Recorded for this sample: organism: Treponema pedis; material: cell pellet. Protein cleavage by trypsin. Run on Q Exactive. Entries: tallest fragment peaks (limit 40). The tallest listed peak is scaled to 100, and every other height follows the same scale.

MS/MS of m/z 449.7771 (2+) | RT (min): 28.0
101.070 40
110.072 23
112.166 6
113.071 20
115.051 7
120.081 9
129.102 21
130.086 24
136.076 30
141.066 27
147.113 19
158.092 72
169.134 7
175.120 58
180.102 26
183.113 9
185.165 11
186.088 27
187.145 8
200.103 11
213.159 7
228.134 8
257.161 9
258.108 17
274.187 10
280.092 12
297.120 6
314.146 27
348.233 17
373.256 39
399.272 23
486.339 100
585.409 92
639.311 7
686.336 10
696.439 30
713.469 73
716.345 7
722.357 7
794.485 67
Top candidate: NAQVIVVR
Assignment confidence: 99%
Chemical formula: C39H71N13O11 | Calculated mass: 897.5396 Da | Backbone bonds with an ion: 6 of 7 | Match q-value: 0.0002 | Residues the ladder does not order: N1-A2
Interpreted peaks:
101.070 40 imm Q
110.072 23 unassigned
112.166 6 unassigned
113.071 20 unassigned
115.051 7 unassigned
120.081 9 unassigned
129.102 21 unassigned
130.086 24 unassigned
136.076 30 unassigned
141.066 27 unassigned
147.113 19 unassigned
158.092 72 a2
169.134 7 unassigned
175.120 58 y1
180.102 26 unassigned
183.113 9 unassigned
185.165 11 internal VI-28
186.088 27 b2
187.145 8 unassigned
200.103 11 internal AQ
213.159 7 internal VI
228.134 8 internal QV
257.161 9 y2-17
258.108 17 unassigned
274.187 10 y2
280.092 12 unassigned
297.120 6 b3-17
314.146 27 b3
348.233 17 unassigned
373.256 39 y3
399.272 23 unassigned
486.339 100 y4
585.409 92 y5
639.311 7 unassigned
686.336 10 unassigned
696.439 30 y6-17
713.469 73 y6
716.345 7 unassigned
722.357 7 unassigned
794.485 67 unassigned